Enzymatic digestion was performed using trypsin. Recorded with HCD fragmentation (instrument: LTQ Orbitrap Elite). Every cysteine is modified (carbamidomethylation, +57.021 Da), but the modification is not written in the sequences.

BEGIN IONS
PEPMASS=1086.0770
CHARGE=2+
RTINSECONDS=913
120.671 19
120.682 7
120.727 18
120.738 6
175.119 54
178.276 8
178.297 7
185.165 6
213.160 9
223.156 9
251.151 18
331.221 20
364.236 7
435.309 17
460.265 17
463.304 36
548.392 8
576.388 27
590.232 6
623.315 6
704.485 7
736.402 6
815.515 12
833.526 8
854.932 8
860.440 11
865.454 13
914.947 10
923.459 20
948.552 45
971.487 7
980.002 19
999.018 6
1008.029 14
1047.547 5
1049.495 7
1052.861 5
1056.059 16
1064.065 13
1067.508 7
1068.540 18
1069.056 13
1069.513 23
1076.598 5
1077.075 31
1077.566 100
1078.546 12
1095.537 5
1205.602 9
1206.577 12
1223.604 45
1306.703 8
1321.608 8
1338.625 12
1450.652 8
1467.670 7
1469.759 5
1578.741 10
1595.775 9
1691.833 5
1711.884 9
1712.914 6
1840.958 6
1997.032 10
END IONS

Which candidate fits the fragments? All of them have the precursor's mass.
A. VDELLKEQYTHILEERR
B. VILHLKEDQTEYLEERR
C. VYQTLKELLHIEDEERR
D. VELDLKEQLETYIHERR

The peptide is VILHLKEDQTEYLEERR (B).

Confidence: very high
Explained peaks:
ion	m/z
y1	175.119
a2	185.165
b2	213.160
internal-LH-CO	223.156
internal-LH	251.151
y2	331.221
internal-ILH	364.236
a4	435.309
y3	460.265
b4	463.304
a5	548.392
b5	576.388
b6	704.485
b7-H2O	815.515
b7	833.526
y13(2+)	854.932
y6	865.454
y14-NH3(2+)	914.947
y14(2+)	923.459
b8	948.552
y15-NH3(2+)	971.487
y15(2+)	980.002
b16(2+)	999.018
b9	1076.598
precursor-H2O(2+)	1077.075
precursor-NH3(2+)	1077.566
y8	1095.537
y9-H2O	1205.602
y9-NH3	1206.577
y9	1223.604
b11	1306.703
y10-NH3	1321.608
y10	1338.625
y11-NH3	1450.652
y11	1467.670
b12	1469.759
y12-NH3	1578.741
y12	1595.775
y13-NH3	1691.833
b14	1711.884
b15	1840.958
b16	1997.032